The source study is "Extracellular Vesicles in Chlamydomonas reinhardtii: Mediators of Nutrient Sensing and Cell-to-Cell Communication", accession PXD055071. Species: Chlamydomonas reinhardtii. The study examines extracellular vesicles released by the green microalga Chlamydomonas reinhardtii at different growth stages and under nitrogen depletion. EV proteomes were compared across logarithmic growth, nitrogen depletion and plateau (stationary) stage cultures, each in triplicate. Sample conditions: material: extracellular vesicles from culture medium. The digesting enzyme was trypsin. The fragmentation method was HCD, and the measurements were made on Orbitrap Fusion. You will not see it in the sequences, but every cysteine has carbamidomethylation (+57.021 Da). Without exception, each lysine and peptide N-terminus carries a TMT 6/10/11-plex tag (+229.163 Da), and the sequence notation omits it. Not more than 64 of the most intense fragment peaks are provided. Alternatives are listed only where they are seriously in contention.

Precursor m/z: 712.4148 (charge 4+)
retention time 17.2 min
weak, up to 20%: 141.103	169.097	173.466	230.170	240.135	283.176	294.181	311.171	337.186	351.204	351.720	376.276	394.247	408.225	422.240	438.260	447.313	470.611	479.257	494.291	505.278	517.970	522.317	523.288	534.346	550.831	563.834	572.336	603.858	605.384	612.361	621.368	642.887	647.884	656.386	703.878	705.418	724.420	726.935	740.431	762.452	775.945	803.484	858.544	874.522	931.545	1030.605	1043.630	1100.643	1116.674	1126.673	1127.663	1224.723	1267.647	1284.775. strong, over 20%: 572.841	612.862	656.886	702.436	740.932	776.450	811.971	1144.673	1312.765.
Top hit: KAAEGGATPAPAAAPPVGATPASAK
Posterior probability: 0.99
Other possibilities: none
Modified residues: only the fixed ones
Calculated monoisotopic mass: 2845.6270 Da
Mass error: +1.1 ppm
Share of listed intensity explained: 90%
Bonds covered: 19 of 24
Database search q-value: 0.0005
Taxon: Chlamydomonas reinhardtii
Precursor neutral mass: 2845.630 Da
Order taken from the database: K1-E4, G5-A7
Labelled peaks: internal-PA-CO at 141.103, internal-PA at 169.097, intact tag at 230.170, internal-APA at 240.135, internal-PPV at 294.181, internal-APAA at 311.171, internal-PAPA at 337.186, internal-PPVG at 351.204, y_5++ at 351.720, y_1+ at 376.276, internal-PAPAA at 408.225, internal-PPVGA at 422.240, y_2+ at 447.313, internal-PAAAPP at 505.278, b_7++ at 522.317, internal-PPVGAT at 523.288, y_3+ at 534.346, b_8-H2O++ at 563.834, b_8++ at 572.841, y_11-H2O++ at 603.858, y_4+ at 605.384, b_9-H2O++ at 612.361, y_11++ at 612.862, b_9++ at 621.368, b_10-H2O++ at 647.884, b_10++ at 656.886, y_5+ at 702.436, b_11++ at 705.418, b_12++ at 740.932, b_13++ at 776.450, y_6+ at 803.484, b_14++ at 811.971, b_4+ at 858.544, y_7+ at 874.522, y_8+ at 931.545, y_9+ at 1030.605, b_7+ at 1043.630, a_8+ at 1116.674, b_8-H2O+ at 1126.673, y_10+ at 1127.663, b_8+ at 1144.673, y_11+ at 1224.723, a_10+ at 1284.775, b_10+ at 1312.765